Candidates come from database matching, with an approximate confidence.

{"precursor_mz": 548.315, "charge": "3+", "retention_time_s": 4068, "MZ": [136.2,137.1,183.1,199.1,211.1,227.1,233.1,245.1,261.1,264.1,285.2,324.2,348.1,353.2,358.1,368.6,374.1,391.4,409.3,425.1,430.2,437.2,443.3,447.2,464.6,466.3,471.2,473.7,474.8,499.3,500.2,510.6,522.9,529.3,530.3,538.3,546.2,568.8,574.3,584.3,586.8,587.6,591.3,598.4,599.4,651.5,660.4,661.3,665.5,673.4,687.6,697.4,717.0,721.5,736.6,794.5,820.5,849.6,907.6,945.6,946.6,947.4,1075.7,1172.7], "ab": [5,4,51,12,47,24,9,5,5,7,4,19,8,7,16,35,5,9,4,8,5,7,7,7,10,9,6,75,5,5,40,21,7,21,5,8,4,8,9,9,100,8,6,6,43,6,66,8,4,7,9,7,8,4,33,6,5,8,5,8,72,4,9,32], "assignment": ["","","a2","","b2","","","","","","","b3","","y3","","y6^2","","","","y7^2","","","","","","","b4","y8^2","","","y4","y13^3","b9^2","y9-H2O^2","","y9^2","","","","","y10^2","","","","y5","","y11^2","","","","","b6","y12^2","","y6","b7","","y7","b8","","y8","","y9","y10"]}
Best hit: LPLFPEPLHVFAPR[Label:13C(6)15N(4)] (0.99)
PTMs: a heavy SILAC label on R14 | Calculated monoisotopic mass: 1641.9271 Da | Explained intensity: 72% | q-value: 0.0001

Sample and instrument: Sample: Homo sapiens. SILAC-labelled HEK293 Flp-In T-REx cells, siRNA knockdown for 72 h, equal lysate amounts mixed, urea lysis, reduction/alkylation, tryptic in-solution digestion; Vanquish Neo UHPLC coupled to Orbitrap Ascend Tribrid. Conditions of this sample: strain: HEK293 Flp-In T-REx; material: whole cell lysate; medium: SILAC DMEM high glucose with 10% dialyzed FBS; time: 72 h after siRNA transfection; silac mix: TRABD siRNA versus non-targeting siRNA. Protein digestion was performed with trypsin. MS2 spectra: HCD, acquired on Orbitrap Ascend. Expect fragment mass errors of up to 0.5 m/z.